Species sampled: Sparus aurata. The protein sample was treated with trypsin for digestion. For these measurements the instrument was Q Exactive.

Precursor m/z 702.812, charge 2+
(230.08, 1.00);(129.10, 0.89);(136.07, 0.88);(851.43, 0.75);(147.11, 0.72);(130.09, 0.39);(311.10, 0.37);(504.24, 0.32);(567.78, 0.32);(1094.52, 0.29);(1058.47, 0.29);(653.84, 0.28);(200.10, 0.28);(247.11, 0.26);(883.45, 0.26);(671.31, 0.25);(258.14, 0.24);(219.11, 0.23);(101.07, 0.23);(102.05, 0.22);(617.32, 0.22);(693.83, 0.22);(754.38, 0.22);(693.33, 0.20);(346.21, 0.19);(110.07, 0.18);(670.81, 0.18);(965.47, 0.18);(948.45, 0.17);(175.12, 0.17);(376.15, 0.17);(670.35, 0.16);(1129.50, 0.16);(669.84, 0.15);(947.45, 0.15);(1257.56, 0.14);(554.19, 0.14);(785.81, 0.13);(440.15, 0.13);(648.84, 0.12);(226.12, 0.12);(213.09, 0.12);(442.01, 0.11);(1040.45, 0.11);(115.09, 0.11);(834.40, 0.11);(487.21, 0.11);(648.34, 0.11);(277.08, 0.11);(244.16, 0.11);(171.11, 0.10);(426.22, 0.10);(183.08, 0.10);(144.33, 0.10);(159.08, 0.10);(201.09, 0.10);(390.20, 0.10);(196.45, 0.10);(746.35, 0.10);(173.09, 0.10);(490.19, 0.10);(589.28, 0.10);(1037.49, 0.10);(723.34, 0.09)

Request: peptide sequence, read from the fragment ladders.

The precursor at m/z 702.812 with charge 2+ has a neutral mass of 1403.609 Da.

y series, reading in from the C-terminus, initial value water plus a proton (19.018):
y1 147.11: +128.09 = K
y3 390.20: +243.09 = a gap that may be D + Q, or E + N, or G + W (this step gives no order)
y4 504.24: +114.04 = N
y5 617.32: +113.08 = L/I
y6 754.38: +137.06 = H
y7 851.43: +97.05 = P
y8 965.47: +114.04 = N
y9 1094.52: +129.05 = E
What remains between the final y ion and the whole peptide (MH+)? 310.10 = a gap that may be M(+15.99) + Y (this step gives no order)

The b series goes from the N-terminus, and its starting value is a proton (1.007):
b2 311.10: +310.09 = a gap that may be M(+15.99) + Y (this step gives no order)
b3 440.15: +129.05 = E
b4 554.19: +114.04 = N

Combined: <310.09>ENPHLN<243.09>K. These steps give only the mass of each gap. Read L as L or I.

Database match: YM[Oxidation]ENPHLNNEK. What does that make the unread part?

YM[Oxidation] accounts for the 310.09 gap (calc. 310.099).
NE accounts for the 243.09 gap (calc. 243.086).
Total: 1403.614 Da calculated, 1403.609 Da from the precursor.

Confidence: 99%
Assigned peaks:
ion	m/z
y1-H2O	129.10
Imm-Y	136.07
y7	851.43
y1	147.11
y1-NH3	130.09
b2	311.10
y4	504.24
y9	1094.52
b2-CH4SO	247.11
precursor-CH4SO(2+) M+1	671.31
y2-H2O	258.14
Imm-E	102.05
y5	617.32
y6	754.38
Imm-H	110.07
precursor-CH4SO(2+)	670.81
y8	965.47
y8-NH3	948.45
b3-CH4SO	376.15
b4	554.19
b3	440.15
y7-NH3	834.40
y4-NH3	487.21
int. M[Oxidation]E	277.08
y7(2+)	426.22
y3	390.20
b4-CH4SO	490.19